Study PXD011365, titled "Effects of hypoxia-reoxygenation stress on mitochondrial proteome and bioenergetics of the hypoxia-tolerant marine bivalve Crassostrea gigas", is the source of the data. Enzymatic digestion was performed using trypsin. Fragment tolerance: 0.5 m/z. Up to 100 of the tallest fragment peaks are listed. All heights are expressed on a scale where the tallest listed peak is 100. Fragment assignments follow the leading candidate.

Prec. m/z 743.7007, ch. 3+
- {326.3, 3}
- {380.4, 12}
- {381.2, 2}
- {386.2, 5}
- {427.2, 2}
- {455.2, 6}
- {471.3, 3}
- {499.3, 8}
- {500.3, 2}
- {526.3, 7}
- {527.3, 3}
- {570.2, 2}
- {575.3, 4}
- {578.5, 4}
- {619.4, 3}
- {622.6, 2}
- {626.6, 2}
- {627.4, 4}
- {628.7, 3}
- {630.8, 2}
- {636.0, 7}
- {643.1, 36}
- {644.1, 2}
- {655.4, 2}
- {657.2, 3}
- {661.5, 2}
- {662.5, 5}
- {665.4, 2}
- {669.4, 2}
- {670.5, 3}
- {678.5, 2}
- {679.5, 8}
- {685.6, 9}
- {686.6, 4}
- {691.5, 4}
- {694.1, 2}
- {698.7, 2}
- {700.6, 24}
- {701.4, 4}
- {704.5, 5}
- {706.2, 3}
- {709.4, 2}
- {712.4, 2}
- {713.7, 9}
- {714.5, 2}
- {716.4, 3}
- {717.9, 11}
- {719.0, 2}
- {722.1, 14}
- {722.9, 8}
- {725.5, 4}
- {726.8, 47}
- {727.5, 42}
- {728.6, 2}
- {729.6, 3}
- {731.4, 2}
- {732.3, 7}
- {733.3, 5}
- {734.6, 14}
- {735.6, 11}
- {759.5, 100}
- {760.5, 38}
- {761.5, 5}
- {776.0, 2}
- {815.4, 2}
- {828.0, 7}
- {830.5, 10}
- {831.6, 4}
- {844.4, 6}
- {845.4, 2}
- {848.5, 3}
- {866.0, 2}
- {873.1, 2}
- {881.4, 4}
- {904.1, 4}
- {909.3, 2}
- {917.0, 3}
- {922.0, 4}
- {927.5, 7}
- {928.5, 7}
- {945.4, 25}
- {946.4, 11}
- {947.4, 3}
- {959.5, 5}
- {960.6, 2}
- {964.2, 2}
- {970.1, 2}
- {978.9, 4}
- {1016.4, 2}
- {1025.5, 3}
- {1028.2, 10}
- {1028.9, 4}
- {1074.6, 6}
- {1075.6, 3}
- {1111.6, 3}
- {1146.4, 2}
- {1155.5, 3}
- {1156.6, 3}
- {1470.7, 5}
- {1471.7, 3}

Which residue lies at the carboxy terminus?
Residue: arginine (R).

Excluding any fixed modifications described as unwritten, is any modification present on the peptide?
No, nothing to report.

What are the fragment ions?
380.4 (y7++), 575.3 (y5+), 643.1 (y12++), 662.5 (y6+), 700.6 (b12++), 726.8 (b13-H2O++), 731.4 (b6+), 759.5 (y7+), 760.5 (y7+ M+1), 830.5 (y8+), 844.4 (b7+), 845.4 (b7+ M+1), 945.4 (b8+), 946.4 (b8+ M+1), 959.5 (y9+), 960.6 (y9+ M+1), 1028.2 (b19++), 1074.6 (y10+), 1075.6 (y10+ M+1), 1155.5 (b10+), 1470.7 (b13+), 1471.7 (b13+ M+1)

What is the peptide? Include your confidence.
- ETAHEYLTPIDEAPSGMLVR (0.99)

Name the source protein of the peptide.
Rho GDP-dissociation inhibitor 3 (A0A8W8LTW2), residues 164 to 183; number of other genes with the same peptide: 2.

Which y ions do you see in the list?
y5, y6, y7, y8, y9, y10 and y12.